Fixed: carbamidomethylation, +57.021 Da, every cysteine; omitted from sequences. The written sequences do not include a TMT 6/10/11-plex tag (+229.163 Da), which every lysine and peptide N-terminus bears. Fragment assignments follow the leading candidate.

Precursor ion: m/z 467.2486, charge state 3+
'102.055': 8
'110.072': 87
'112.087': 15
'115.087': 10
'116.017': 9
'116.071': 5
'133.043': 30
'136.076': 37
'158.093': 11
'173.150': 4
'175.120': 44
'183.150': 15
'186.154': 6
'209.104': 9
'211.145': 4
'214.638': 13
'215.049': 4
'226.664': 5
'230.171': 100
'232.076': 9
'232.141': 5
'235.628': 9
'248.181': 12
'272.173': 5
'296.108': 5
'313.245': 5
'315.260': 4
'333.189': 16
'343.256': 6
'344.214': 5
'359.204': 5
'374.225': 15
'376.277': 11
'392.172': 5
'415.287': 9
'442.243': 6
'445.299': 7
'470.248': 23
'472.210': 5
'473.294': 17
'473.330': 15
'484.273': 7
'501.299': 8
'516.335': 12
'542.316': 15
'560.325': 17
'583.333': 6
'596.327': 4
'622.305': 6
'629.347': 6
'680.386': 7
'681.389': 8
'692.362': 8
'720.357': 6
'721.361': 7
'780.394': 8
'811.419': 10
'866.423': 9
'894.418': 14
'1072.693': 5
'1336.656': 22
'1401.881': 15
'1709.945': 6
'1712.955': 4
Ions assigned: {"175.120": "y1", "333.189": "y3", "470.248": "y4", "235.628": "y4++", "583.333": "y5", "680.386": "y6", "374.225": "b2", "473.294": "b3", "560.325": "b4", "720.357": "b5", "158.093": "y1-NH3", "542.316": "b4-H2O", "445.299": "a3", "692.362": "a5", "110.072": "H immonium", "112.087": "R-NH3 immonium", "133.043": "C(cam) immonium", "230.171": "intact tag"}
Peptide: GSVSCPLHASR [99%]
Mods: only the fixed ones | Error: -0.1 ppm | Bond coverage: 8 of 10 | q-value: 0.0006 | Taxon: Homo sapiens | Precursor neutral mass: 1398.724 Da

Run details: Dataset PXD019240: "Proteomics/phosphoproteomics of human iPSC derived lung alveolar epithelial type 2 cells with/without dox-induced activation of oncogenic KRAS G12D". In terms of species, the sample is from Homo sapiens. Experimental condition: strain: iPSC line with NKX2-1 GFP and SFTPC tdTomato reporters; material: iPSC-derived alveolar epithelial type 2 cells; genotype: doxycycline-inducible KRAS G12D in AAVS1; extract: whole proteome; tmt mix: doxycycline vs vehicle. Proteolytic enzyme: trypsin. Note that the instrument was Q Exactive HF-X. Where isotope peaks gave a fragment's charge, it was converted to its singly charged m/z.